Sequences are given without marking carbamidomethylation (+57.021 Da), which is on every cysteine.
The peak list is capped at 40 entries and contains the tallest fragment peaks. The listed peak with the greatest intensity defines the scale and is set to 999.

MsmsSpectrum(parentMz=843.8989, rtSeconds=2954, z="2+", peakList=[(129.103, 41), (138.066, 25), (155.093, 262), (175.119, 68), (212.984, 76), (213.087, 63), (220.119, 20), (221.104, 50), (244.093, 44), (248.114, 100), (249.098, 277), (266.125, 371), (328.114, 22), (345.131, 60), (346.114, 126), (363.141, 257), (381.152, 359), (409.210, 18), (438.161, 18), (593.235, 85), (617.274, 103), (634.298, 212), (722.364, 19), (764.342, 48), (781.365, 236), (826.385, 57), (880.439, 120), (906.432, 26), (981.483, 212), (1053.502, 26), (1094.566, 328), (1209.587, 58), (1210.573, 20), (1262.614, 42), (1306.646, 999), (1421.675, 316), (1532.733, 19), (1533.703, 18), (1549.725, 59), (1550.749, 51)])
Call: HQDPDITVFPTCTR
ID confidence: 0.99
Monoisotopic mass: 1685.7832 Da; Precursor error: +0.1 ppm; Matched intensity: 83%; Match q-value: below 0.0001; From protein: Platelet-derived growth factor (PDGF) family profile domain-containing protein (DPMN_116218, A0A9D4QTC7); Location: 93-106; Species: Dreissena polymorpha; Observed mass: 1685.783 Da; Stretches of unproven order: P10-T13
Matched peaks: {"1306.646": "y(11)", "266.125": "b(2)", "381.152": "b(3)", "1094.566": "y(9)", "1421.675": "y(12)", "249.098": "b(2)-NH3", "363.141": "b(3)-H2O", "781.365": "y(6)", "634.298": "y(5)", "981.483": "y(8)", "880.439": "y(7)", "617.274": "y(5)-NH3", "248.114": "b(2)-H2O", "593.235": "b(5)", "175.119": "y(1)", "213.087": "internal DP", "1549.725": "y(13)", "1209.587": "y(10)", "764.342": "y(6)-NH3", "244.093": "internal QD", "1053.502": "b(9)", "906.432": "b(8)", "328.114": "internal DPD"}

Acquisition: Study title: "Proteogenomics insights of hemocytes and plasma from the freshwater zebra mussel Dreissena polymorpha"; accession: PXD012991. Sample origin: Dreissena polymorpha. Digestion: trypsin. The mass spectrometer used for acquisition was Q Exactive.